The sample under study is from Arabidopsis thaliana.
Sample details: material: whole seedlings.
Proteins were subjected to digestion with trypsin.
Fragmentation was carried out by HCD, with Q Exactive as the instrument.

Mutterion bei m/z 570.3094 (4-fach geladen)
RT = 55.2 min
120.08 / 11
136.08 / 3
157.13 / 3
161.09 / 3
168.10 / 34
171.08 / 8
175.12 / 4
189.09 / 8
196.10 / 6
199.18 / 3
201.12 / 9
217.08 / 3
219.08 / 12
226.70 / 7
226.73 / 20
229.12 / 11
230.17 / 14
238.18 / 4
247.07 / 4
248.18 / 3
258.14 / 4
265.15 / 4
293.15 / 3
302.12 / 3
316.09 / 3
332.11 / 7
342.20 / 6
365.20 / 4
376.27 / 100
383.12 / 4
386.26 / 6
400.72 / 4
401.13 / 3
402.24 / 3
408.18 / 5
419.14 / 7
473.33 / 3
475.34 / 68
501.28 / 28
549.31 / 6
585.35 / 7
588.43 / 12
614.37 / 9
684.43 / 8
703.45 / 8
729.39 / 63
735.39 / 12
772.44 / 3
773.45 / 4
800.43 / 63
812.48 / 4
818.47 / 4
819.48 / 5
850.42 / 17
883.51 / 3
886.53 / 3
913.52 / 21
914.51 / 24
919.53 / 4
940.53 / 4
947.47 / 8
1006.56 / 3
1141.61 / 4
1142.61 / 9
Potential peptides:
  [TMT6plex]-GVDLDALLDMSTDDLVK[TMT6plex]	0.99
Mods: a TMT 6/10/11-plex tag on the N-terminus and a TMT 6/10/11-plex tag on K17
Molecular formula: C93[13C]8H170N20[15N]2O34S
Error: -4.1 ppm
Explained intensity: 69%
Order not shown by the fragments: G1-V2, L8-M10
Assignments: 161.09: int(ST-CO), 171.08: int(ST-H2O), 189.09: int(ST), 201.12: int(DL-CO), 217.08: int(TD), 219.08: int(MS), 229.12: int(DL), 230.17: intact tag, 238.18: y2^2+, 247.07: int(DM), 332.11: int(TDD), 342.20: int(LLD), 376.27: y1, 386.26: b2, 419.14: int(STDD), 475.34: y2, 501.28: b3, 588.43: y3, 614.37: b4, 703.45: y4, 729.39: b5, 772.44: a6, 800.43: b6, 818.47: y5, 913.52: b7, 914.51: b7 iso1, 919.53: y6, 1006.56: y7